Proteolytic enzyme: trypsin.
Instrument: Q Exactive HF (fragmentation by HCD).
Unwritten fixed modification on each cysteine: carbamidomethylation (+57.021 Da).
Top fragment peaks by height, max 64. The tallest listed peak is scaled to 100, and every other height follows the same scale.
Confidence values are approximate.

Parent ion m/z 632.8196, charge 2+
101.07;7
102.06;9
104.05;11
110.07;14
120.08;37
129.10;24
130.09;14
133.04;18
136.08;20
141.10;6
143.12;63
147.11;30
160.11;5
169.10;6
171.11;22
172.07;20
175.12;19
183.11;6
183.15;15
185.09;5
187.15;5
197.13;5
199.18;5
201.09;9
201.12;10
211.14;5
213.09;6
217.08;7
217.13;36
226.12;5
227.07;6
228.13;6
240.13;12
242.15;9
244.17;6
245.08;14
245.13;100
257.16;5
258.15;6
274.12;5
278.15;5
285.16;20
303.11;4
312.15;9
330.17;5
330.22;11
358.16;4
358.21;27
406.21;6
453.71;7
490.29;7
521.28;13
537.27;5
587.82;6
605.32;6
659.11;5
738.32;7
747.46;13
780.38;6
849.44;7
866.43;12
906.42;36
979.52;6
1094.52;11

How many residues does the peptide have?
12 residues in total.

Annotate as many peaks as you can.
Imm-E	102.06
Imm-M	104.05
y1-18	129.10
y1-17	130.09
a2	143.12
y1	147.11
b2	171.11
b3	228.13
a4	257.16
y2-18	258.15
b4	285.16
y4	490.29
y5	605.32
y7	849.44
y10	1094.52

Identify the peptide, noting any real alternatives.
- GIGGMMLDTLEK - 0.99

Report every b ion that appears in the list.
b2, b3 and b4.

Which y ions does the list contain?
y1, y4, y5, y7 and y10.

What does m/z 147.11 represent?
m/z 147.11 is due to y1, that is, the last residue (K), charge 1+.

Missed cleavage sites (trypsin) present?
No, none.